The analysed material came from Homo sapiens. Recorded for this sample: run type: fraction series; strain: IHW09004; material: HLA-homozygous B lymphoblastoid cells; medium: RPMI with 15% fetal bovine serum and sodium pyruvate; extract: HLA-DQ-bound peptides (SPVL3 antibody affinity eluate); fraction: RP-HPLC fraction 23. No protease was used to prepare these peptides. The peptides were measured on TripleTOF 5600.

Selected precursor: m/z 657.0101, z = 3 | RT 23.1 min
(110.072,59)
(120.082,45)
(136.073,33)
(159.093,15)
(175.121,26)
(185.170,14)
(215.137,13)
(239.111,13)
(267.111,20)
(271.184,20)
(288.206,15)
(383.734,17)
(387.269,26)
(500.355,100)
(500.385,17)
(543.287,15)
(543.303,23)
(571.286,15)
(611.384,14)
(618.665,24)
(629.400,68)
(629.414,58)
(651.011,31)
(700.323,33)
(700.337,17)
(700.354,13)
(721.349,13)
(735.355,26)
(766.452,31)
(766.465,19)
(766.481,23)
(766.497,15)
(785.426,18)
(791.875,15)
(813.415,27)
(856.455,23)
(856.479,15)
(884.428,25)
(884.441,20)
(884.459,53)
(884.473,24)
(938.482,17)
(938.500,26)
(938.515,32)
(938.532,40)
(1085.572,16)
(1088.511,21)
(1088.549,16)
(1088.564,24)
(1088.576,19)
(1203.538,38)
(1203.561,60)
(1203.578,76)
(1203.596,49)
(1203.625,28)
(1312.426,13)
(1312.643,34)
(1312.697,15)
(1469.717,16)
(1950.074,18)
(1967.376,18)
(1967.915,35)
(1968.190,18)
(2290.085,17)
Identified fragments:
m/z 175.121: y1
m/z 288.206: y2
m/z 387.269: y3
m/z 500.355: y4
m/z 629.400: y5
m/z 766.452: y6
m/z 383.734: y6^2
m/z 938.500: y8
m/z 1085.572: y9
m/z 543.287: y9^2
m/z 618.665: y16^3
m/z 571.286: b5
m/z 700.323: b6
m/z 813.415: b7
m/z 884.441: b8
m/z 1088.549: b10
m/z 1203.561: b11
m/z 735.355: b13^2
m/z 791.875: b14^2
m/z 271.184: y2-NH3
m/z 611.384: y5-H2O
m/z 856.455: a8
m/z 651.011: precursor-H2O^3
m/z 239.111: HE-CO internal
m/z 267.111: HE internal
m/z 110.072: Imm-H
m/z 120.082: Imm-F
Possible sequences:
  DALDRELAFGDHELVIR, confident
Formula: C86H137N25O28 | Calculated monoisotopic mass: 1968.0065 Da | Precursor mass error: +1.0 ppm | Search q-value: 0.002 | From protein: Sodium/hydrogen exchanger 6 (SLC9A6, Q92581) | Location: 659-675 | Neutral mass: 1968.008 Da